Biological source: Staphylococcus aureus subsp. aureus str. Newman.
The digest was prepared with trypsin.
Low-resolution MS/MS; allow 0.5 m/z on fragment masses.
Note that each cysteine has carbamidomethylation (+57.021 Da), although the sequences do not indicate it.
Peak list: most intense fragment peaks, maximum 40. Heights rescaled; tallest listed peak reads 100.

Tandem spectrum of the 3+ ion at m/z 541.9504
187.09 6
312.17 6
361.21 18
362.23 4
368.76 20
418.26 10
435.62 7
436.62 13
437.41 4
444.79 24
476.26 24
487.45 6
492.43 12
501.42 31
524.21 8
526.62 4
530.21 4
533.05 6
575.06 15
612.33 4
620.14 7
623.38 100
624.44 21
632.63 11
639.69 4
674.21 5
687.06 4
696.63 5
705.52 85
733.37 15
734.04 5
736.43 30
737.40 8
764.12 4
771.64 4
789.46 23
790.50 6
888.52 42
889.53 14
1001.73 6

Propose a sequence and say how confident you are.
TLSKETEVIFDWR [99%]

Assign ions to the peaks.
m/z 312.17: y4++
m/z 361.21: y2
m/z 362.23: y2 13C
m/z 368.76: y5++
m/z 418.26: y6++
m/z 444.79: b8++
m/z 476.26: y3
m/z 492.43: b9-H2O++
m/z 501.42: b9++
m/z 575.06: b10++
m/z 623.38: y4
m/z 624.44: y4 13C
m/z 632.63: b11++
m/z 705.52: y11++
m/z 736.43: y5
m/z 737.40: y5 13C
m/z 789.46: b7
m/z 790.50: b7 13C
m/z 888.52: b8
m/z 889.53: b8 13C
m/z 1001.73: b9

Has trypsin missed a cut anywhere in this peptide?
Yes, 1; the enzyme did not cut after K4.

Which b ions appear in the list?
b7, b8, b9, b10 and b11.

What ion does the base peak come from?
What appears at m/z 623.38 is y4, namely the last 4 residues (FDWR), charge 1+.